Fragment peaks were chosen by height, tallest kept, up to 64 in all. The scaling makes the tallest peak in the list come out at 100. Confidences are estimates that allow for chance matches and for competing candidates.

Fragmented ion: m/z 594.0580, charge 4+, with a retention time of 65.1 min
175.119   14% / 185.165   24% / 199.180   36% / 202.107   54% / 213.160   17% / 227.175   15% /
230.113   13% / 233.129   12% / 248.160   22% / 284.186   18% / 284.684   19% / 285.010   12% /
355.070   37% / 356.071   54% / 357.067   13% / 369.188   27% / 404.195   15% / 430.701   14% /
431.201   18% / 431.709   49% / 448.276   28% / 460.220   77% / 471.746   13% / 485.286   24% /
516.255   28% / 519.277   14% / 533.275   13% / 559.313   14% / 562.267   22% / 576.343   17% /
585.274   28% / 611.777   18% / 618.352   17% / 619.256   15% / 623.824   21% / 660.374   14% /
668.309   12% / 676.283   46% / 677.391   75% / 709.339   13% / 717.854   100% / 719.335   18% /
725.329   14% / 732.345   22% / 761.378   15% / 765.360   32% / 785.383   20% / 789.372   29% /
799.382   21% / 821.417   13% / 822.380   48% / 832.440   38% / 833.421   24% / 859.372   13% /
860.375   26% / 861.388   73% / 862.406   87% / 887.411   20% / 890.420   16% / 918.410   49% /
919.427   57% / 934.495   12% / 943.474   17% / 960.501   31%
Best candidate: VILHNDEIHTFDYVTQSITK
Probability correct: 90%
Mods: none | Chemical formula: C107H165N27O34 | Theoretical neutral mass: 2372.2012 Da | Error: +0.7 ppm | Cleavages seen: 9 of 19 | Species: Ectocarpus siliculosus
Peak assignments: 185.165 is a2+; 213.160 is b2+; 248.160 is y2+; 448.276 is y4+; 559.313 is y5-NH3+; 576.343 is y5+; 677.391 is y6+; 709.339 is b12-NH3++; 717.854 is b12++; 799.382 is b13++; 821.417 is b7+; 890.420 is y15-NH3++; 934.495 is b8+

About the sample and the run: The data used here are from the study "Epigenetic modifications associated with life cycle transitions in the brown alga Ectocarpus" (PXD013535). This one is from Ectocarpus siliculosus. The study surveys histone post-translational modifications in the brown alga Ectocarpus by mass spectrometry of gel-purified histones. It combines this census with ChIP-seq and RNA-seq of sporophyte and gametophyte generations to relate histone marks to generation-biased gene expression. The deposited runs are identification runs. Conditions of this sample: strain: Ec32; material: histones from isolated nuclei; extract: acid-extracted histones, SDS-PAGE gel band, protease digest. Peptides were produced with trypsin as the protease. Which instrument and fragmentation? Q Exactive HF-X and HCD.